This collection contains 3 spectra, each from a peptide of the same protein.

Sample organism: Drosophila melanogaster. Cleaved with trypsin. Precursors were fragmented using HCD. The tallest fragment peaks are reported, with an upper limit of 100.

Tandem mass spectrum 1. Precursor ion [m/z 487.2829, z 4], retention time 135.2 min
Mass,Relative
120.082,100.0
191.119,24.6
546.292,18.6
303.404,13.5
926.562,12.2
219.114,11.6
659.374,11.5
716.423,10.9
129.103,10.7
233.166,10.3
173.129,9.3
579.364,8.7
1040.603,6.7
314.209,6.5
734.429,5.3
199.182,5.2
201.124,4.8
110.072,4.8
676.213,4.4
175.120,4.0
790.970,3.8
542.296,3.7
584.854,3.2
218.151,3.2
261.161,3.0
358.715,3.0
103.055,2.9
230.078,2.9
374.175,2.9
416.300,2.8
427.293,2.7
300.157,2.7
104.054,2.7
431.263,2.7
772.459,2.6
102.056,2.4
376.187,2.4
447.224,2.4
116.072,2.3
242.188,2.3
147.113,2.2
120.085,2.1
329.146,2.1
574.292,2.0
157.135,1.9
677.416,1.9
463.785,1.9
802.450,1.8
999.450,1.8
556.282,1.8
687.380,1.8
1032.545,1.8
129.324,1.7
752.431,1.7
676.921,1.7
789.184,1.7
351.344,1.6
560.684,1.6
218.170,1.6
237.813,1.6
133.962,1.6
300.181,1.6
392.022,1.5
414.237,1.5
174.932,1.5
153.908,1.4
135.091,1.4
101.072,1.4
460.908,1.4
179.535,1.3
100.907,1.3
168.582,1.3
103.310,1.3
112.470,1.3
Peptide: FAFLDALKNPLHYLKR
Match confidence: firm, 99%
Lower-ranked matches: none
Marked peaks: 120.082 imm F, 191.119 a2, 926.562 y7, 219.114 b2, 716.423 y5, 233.166 internal-FL-CO, 579.364 y4, 1040.603 y8, 734.429 y12^2+, 110.072 imm H, 175.120 y1, 790.970 y13^2+, 584.854 y9^2+, 261.161 internal-FL, 358.715 y5^2+, 416.300 y3, 300.157 internal-LDA, 376.187 internal-FLD, 447.224 internal-AFLD, 242.188 internal-LK, 677.416 y11^2+ isotope, 463.785 y7^2+, 676.921 y11^2+

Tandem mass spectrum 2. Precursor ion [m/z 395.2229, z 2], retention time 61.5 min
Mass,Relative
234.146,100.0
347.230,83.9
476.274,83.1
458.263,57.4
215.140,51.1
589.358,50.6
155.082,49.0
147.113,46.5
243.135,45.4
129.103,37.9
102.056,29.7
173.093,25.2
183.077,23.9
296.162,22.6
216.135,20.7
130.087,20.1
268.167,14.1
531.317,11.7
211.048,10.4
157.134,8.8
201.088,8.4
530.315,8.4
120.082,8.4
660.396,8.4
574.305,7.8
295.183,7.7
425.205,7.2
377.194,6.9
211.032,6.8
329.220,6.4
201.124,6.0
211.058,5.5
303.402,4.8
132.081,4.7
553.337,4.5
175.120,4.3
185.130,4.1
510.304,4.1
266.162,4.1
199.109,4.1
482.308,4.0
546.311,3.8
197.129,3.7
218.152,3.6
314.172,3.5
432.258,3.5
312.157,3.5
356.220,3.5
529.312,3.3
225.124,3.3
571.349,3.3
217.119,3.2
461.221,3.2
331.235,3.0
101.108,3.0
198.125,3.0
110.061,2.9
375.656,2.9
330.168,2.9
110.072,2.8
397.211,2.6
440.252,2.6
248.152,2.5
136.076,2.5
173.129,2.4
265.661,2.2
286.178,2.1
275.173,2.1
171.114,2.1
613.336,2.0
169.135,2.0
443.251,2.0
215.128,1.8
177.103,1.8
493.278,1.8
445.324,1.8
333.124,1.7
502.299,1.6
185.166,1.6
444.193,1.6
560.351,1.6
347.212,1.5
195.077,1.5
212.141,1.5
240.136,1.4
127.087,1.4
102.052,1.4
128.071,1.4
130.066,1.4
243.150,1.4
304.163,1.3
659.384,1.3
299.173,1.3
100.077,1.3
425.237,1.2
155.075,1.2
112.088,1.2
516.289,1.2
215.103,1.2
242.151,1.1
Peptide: EALELSK
Match confidence: firm, 99%
Lower-ranked matches: none
Marked peaks: 234.146 y2, 347.230 y3, 476.274 y4, 458.263 y4-H2O, 215.140 internal-LE-CO, 589.358 y5, 147.113 y1, 243.135 internal-LE, 129.103 y1-H2O, 102.056 a1, 173.093 a2, 183.077 b2-H2O, 296.162 b3-H2O, 216.135 y2-H2O, 130.087 y1-NH3, 157.134 internal-AL-CO, 201.088 b2, 660.396 y6, 295.183 y5^2+, 425.205 b4-H2O, 329.220 y3-H2O, 201.124 internal-LS, 185.130 internal-AL, 314.172 b3, 312.157 internal-ELS-H2O, 356.220 internal-LEL, 225.124 internal-LE-H2O, 571.349 y5-H2O, 217.119 y2-NH3, 101.108 imm K, 330.168 internal-ELS, 173.129 internal-LS-CO, 286.178 a3, 443.251 internal-LELS

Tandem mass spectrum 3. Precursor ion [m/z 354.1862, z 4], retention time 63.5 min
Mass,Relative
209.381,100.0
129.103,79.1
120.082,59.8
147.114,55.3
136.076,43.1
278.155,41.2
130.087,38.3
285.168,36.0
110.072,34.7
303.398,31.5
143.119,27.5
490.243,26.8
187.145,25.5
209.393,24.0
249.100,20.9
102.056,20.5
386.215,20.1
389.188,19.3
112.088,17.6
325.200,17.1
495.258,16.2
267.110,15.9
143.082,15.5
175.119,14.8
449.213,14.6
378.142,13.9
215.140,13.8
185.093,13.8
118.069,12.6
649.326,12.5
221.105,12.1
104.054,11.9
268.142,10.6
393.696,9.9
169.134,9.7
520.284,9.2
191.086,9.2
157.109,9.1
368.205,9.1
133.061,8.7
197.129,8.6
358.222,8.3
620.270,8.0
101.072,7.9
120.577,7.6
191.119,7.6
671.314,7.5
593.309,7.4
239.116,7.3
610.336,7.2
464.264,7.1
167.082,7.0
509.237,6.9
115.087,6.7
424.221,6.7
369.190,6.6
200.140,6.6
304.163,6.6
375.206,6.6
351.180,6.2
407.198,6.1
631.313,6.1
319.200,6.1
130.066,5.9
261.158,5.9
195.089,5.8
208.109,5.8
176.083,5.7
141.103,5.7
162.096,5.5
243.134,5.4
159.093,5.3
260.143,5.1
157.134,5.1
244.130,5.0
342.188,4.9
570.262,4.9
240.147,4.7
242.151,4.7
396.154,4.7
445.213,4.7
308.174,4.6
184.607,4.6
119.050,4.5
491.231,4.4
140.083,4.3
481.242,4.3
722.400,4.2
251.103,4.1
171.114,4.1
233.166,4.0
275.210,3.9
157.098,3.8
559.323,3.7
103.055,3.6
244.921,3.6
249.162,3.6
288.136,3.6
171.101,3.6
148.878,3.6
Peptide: RQTIEHEIEMK
Match confidence: firm, 99%
Lower-ranked matches: none
Marked peaks: 129.103 y1-H2O, 147.114 y1, 278.155 y2, 130.087 y1-NH3, 285.168 b2, 110.072 imm H, 102.056 imm E, 386.215 b3, 389.188 y3-H2O, 112.088 imm R-NH3, 449.213 y7-H2O^2+, 378.142 internal-EHE-H2O, 649.326 y5, 104.054 imm M, 268.142 b2-NH3, 393.696 y6^2+, 520.284 y4, 368.205 b3-H2O, 358.222 a3, 101.072 imm Q, 610.336 b5-H2O, 509.237 internal-IEHE, 369.190 b3-NH3, 407.198 y3, 631.313 y5-H2O, 260.143 y2-H2O, 396.154 internal-EHE, 184.607 b3-H2O^2+, 481.242 internal-TIEH

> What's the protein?
ATPase family AAA domain-containing protein 3A homolog (bor, Q9VEX6).

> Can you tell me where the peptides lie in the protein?
EALELSK (79-85), RQTIEHEIEMK (177-187), FAFLDALKNPLHYLKR (297-312).

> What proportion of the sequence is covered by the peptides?
34 of 604 residues (6%).